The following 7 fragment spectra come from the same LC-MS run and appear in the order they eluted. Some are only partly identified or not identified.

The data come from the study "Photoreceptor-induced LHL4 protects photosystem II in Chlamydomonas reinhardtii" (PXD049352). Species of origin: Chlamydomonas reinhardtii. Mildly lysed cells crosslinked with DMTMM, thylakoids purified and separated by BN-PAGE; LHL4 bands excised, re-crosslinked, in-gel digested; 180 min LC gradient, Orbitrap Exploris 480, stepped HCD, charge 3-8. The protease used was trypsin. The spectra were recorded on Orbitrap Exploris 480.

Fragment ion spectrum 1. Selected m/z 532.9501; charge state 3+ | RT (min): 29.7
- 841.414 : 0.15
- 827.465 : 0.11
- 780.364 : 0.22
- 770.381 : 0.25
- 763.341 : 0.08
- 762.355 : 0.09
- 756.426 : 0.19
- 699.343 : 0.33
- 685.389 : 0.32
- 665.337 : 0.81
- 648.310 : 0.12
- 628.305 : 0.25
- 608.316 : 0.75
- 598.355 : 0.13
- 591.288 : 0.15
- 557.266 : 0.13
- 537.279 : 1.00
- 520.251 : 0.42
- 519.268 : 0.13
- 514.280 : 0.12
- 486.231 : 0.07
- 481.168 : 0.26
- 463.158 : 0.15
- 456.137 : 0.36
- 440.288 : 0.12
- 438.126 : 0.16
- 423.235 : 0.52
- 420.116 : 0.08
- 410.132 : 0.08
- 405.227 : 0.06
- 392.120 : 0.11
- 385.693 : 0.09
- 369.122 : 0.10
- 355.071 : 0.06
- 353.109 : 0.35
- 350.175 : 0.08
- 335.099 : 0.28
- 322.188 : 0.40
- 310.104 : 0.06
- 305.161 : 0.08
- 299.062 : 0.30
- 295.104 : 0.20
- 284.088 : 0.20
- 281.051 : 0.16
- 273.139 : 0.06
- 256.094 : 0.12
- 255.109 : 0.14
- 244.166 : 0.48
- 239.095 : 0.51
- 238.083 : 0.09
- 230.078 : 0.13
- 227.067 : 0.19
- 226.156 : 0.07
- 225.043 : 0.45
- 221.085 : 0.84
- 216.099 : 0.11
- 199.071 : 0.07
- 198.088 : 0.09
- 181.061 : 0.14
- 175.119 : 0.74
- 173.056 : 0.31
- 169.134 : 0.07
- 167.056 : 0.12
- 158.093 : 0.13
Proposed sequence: VFAN[Ammonia-loss]AAAAAAASGTPVPK (confidence 0.70)
Neutral mass: 1595.828 Da
Fragment matches: y2 = 244.166, y4 = 440.288, y6 = 598.355, y7 = 685.389, y8 = 756.426, y9 = 827.465, b5 = 486.231, b6 = 557.266, b7 = 628.305, b8 = 699.343, b9 = 770.381, b10 = 841.414, y2-18 = 226.156, y9-18(2+) = 405.227

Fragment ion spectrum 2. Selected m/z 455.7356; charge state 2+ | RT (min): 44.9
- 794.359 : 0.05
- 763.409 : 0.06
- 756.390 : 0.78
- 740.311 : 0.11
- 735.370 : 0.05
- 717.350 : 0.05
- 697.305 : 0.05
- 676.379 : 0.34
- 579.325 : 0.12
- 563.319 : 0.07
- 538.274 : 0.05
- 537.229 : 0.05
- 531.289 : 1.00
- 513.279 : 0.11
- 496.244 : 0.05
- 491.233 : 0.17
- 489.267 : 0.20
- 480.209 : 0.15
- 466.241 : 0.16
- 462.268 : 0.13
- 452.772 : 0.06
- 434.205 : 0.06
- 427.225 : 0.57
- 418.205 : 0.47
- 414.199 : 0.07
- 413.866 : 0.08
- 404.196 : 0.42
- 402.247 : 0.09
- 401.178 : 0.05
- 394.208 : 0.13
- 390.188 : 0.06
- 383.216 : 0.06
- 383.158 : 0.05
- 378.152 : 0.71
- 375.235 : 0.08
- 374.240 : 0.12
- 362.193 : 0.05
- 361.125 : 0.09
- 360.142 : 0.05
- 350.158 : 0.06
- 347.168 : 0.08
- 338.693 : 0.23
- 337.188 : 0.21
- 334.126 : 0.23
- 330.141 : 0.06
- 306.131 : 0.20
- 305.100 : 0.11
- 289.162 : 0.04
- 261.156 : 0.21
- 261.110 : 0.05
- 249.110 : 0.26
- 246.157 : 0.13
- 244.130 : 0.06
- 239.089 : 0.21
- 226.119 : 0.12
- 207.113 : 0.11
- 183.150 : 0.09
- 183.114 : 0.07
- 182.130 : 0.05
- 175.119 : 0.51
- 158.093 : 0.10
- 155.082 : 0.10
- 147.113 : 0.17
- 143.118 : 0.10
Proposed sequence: GPN[Ammonia-loss]GLDLNK (confidence 0.70)
Neutral mass: 909.457 Da
Fragment matches: y1 = 147.113, y2 = 261.156, y3 = 374.240, y4 = 489.267, y7 = 756.390, y8(2+) = 427.225, b2 = 155.082, b6 = 537.229, y2-17 = 244.130, b5-18 = 404.196, int N[Ammonia-loss]GLD = 383.158, int PN[Ammonia-loss]GLD = 480.209

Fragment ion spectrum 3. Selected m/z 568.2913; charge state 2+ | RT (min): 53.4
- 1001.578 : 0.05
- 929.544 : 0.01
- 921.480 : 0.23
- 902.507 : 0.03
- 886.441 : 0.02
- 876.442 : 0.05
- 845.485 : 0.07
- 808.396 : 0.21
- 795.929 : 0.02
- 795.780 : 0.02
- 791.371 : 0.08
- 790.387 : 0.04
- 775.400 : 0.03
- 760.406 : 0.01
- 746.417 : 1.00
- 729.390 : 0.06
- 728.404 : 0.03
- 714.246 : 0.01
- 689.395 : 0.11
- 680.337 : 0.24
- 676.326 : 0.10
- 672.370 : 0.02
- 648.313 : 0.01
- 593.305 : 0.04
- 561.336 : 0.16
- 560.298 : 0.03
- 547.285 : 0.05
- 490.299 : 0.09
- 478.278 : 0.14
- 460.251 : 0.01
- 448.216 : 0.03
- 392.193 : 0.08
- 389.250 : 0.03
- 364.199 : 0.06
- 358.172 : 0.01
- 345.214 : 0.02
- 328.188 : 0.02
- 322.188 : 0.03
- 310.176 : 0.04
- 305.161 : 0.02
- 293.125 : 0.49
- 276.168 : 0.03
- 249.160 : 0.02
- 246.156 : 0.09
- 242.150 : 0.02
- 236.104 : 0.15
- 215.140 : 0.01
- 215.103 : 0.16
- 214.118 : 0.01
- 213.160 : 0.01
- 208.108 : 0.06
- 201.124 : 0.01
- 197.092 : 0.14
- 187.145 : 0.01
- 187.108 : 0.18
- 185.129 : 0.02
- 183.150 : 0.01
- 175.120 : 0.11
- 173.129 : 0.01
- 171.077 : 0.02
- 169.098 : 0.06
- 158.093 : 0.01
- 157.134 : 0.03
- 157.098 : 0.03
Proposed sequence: [Delta:H(2)C(2)]-STLQSDGVFR (confidence 0.85)
Calculated monoisotopic mass: 1134.5669 Da
Bonds covered: 7 of 9
Neutral mass: 1134.568 Da
Fragment matches: y1 = 175.120, y2 = 322.188, y4 = 478.278, y5 = 593.305, y6 = 680.337, y7 = 808.396, y8 = 921.480, b2 = 215.103, b3 = 328.188, y1-17 = 158.093, y2-17 = 305.161, y7-18 = 790.387, y7-17 = 791.371, b2-18 = 197.092, b3-18 = 310.176, a2 = 187.108

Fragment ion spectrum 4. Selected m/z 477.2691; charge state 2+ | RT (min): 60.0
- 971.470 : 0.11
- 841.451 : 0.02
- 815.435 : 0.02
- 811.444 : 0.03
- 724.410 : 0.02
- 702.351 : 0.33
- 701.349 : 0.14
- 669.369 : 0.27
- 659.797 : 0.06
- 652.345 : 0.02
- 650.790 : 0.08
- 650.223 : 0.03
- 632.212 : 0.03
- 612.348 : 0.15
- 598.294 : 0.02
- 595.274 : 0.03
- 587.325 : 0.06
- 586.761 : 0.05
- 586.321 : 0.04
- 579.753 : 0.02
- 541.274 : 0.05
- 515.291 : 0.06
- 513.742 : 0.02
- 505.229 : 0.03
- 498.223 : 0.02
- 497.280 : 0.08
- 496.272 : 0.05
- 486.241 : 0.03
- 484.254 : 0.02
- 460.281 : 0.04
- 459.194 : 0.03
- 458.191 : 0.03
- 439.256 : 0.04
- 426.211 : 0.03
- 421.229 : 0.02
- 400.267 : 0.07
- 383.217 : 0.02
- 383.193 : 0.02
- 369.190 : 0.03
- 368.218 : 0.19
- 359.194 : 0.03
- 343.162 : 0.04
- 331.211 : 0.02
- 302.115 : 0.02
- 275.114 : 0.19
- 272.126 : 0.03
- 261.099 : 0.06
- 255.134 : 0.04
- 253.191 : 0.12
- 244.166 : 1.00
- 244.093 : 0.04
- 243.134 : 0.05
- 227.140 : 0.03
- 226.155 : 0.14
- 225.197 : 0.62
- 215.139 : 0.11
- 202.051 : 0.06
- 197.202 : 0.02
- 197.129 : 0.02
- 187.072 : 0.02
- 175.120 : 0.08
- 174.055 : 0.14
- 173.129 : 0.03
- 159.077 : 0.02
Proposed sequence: [Delta:H(2)C(2)]-LLDAGVDPK (confidence 0.90)
Calculated monoisotopic mass: 952.5229 Da
Bonds covered: 5 of 8
Neutral mass: 952.524 Da
Fragment matches: y2 = 244.166, y3 = 359.194, y6 = 586.321, y7 = 701.349, b2 = 253.191, b3 = 368.218, b4 = 439.256, y2-18 = 226.155, y2-17 = 227.140, a2 = 225.197, int DA-28 = 159.077, int DA = 187.072, int DAG = 244.093, int GVD = 272.126, int DAGV = 343.162

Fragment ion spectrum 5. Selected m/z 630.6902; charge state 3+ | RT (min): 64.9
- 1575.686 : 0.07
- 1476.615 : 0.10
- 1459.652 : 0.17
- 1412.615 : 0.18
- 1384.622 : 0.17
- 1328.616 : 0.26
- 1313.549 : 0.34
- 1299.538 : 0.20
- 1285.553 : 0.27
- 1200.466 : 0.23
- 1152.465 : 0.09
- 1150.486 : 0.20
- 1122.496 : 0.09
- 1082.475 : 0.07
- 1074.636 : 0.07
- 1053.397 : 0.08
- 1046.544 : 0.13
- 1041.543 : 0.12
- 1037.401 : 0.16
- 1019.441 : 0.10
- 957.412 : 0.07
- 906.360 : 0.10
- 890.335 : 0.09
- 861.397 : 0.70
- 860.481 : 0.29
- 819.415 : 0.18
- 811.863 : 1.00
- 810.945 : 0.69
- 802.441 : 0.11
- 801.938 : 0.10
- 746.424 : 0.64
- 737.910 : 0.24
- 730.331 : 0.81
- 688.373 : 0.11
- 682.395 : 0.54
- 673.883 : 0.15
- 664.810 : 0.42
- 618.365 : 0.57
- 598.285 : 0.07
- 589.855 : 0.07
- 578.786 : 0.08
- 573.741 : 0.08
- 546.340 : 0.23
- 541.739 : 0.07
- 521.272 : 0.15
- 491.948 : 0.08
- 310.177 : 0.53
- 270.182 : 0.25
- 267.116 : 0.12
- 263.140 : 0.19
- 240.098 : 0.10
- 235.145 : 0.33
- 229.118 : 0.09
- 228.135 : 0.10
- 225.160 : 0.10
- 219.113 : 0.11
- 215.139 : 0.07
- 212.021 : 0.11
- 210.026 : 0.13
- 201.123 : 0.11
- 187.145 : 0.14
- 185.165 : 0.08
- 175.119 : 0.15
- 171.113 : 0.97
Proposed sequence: GLVEQQGSPTE[Dehydrated]IIKRPR (confidence 0.65); alternatively GLVEQQGSPT[Dehydrated]EIIKRPR (confidence 0.20)
Too few site-determining ions to place the modification firmly.
Neutral mass: 1889.049 Da
Fragment matches for the first candidate: y1 = 175.119, y9(2+) = 546.340, y10(2+) = 589.855, y11(2+) = 618.365, y12(2+) = 682.395, y13(2+) = 746.424, y14(2+) = 810.945, y15(2+) = 860.481, b2 = 171.113, b3 = 270.182, y9-17 = 1074.636, y12-17(2+) = 673.883, y13-17(2+) = 737.910, y14-18(2+) = 801.938, y14-18(2+) M+1 = 802.441

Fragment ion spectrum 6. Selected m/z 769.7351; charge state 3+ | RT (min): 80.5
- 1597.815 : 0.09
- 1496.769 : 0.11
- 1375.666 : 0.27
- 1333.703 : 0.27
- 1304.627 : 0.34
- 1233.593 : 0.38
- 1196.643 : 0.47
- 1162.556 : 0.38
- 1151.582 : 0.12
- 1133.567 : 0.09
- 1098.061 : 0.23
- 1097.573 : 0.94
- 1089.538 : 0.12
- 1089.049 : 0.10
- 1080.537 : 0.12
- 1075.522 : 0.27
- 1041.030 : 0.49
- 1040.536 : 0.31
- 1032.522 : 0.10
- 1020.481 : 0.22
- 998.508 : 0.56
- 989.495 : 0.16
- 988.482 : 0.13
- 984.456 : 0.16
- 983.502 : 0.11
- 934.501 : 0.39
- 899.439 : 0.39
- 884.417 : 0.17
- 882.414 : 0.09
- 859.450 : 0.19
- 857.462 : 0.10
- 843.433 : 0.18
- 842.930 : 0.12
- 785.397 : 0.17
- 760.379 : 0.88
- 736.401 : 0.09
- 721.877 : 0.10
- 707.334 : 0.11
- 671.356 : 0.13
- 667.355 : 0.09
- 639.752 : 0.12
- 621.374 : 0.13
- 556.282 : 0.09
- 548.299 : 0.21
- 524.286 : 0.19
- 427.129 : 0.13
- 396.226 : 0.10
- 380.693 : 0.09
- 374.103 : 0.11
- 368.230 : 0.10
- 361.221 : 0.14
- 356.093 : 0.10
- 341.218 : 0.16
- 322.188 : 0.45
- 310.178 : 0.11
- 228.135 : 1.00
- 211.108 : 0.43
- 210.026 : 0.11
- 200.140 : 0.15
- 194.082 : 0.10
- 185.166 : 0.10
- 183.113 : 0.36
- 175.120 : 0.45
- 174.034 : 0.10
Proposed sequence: LNKGLD[Dehydrated]STYHVVVNNFYVSR (confidence 0.65)
Neutral mass: 2306.183 Da
Fragment matches: y1 = 175.120, y3 = 361.221, y4 = 524.286, y5 = 671.356, y6 = 785.397, y7 = 899.439, y8 = 998.508, y9 = 1097.573, y10 = 1196.643, y11 = 1333.703, y11(2+) = 667.355, y12 = 1496.769, y13 = 1597.815, y14(2+) = 842.930, y18(2+) = 1040.536, b2 = 228.135, b10(2+) = 556.282, y7-17 = 882.414, y19-17(2+) = 1089.049, b2-17 = 211.108, b4-17 = 396.226, a2 = 200.140, y14(2+) M+1 = 843.433, y18(2+) M+1 = 1041.030

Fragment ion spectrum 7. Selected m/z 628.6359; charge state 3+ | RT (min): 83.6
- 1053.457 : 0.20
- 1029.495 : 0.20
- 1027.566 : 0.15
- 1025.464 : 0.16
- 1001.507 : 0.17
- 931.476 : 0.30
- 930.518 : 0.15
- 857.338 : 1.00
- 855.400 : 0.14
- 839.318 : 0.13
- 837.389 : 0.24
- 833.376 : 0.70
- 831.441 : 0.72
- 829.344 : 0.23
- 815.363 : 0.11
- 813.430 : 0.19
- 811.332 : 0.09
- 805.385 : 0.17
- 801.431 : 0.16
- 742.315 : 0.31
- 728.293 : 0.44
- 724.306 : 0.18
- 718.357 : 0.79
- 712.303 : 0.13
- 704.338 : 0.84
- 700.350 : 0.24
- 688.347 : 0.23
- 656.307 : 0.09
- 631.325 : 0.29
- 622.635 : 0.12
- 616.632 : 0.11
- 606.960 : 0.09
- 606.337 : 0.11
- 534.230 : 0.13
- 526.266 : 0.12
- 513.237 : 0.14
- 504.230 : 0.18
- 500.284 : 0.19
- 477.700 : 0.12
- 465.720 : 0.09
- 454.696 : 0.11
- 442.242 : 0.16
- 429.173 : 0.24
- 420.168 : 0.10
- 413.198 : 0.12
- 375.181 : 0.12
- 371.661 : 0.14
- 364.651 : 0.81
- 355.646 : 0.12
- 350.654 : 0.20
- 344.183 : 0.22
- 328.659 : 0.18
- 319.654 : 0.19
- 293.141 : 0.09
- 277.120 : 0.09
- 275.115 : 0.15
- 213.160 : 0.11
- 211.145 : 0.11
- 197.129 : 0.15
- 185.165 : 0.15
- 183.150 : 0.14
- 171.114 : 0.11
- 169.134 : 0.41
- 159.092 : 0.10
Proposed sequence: GIDRFDEPVLSMRPLD plus an aluminium ion in place of three protons (+23.958 Da), site not determined (confidence 0.90)
Neutral mass: 1882.886 Da
Fragment matches: y3 = 344.183, y4 = 500.284, y5 = 631.325, y6 = 718.357, y7 = 831.441, y8 = 930.518, y9 = 1027.566, b2 = 171.114, b4 = 442.242, b6 = 728.293, b6(2+) = 364.651, b7 = 857.338, b7(2+) = 429.173, b8(2+) = 477.700, b9 = 1053.457, y6-18 = 700.350, y7-18 = 813.430, b6-18(2+) = 355.646, b7-18(2+) = 420.168, a7 = 829.344, a9 = 1025.464, precursor-18(3+) = 622.635, int PV-28 = 169.134, int PL-28 = 183.150, int VL-28 = 185.165, int PV = 197.129, int PL = 211.145, int VL = 213.160, int SMR = 375.181